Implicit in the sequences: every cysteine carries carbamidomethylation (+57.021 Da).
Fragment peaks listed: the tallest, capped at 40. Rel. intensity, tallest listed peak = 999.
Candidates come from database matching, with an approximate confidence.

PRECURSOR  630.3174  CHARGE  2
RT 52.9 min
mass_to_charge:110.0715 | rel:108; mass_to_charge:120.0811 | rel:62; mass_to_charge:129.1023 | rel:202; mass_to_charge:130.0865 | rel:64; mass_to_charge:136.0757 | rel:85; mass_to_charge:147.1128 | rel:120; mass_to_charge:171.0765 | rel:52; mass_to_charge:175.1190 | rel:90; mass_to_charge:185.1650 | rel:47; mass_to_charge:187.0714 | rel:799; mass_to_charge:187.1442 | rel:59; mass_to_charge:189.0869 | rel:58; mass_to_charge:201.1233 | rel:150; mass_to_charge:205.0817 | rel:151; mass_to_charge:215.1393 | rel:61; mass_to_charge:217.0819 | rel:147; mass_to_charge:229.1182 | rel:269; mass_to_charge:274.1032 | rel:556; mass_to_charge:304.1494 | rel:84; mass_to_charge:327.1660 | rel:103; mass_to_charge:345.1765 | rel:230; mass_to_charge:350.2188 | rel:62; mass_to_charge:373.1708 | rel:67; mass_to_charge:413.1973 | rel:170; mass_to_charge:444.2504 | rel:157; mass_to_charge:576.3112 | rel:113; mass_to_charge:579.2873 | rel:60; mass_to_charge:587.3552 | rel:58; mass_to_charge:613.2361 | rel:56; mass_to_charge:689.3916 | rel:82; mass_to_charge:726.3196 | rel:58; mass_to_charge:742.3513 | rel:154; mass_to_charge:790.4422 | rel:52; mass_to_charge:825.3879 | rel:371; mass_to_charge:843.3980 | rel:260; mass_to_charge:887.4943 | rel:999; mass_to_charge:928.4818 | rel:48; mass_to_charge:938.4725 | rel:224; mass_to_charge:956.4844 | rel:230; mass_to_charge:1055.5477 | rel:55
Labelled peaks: imm. H at 110.0715; imm. Y at 136.0757; a2 at 185.1650; y2-H2O at 187.0714; internal TI-CO at 187.1442; internal VE-CO at 201.1233; y2 at 205.0817; internal TI at 215.1393; internal VE at 229.1182; y3 at 304.1494; b3 at 350.2188; b7-H2O++ at 413.1973; b5 at 579.2873; b6 at 742.3513; b7-H2O at 825.3879; b7 at 843.3980; a8 at 928.4818; b8-H2O at 938.4725; b8 at 956.4844; b9 at 1055.5477
Interpretation: VIHDNYTIVEG - 99%
Formula: C56H86N14O19; Precursor error: +0.7 ppm; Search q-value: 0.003; Termini: one end was not made by the enzyme

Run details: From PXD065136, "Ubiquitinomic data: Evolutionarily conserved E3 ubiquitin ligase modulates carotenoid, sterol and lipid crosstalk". The sample under study is from Phaffia rhodozyma. Sample details: strain: CBS 6938; genotype: wild type; material: cells; time: 12 h culture; extract: K-ε-GG ubiquitin remnant peptide enrichment. Digested with trypsin. The measurements used Q Exactive HF-X as the mass spectrometer and HCD for fragmentation.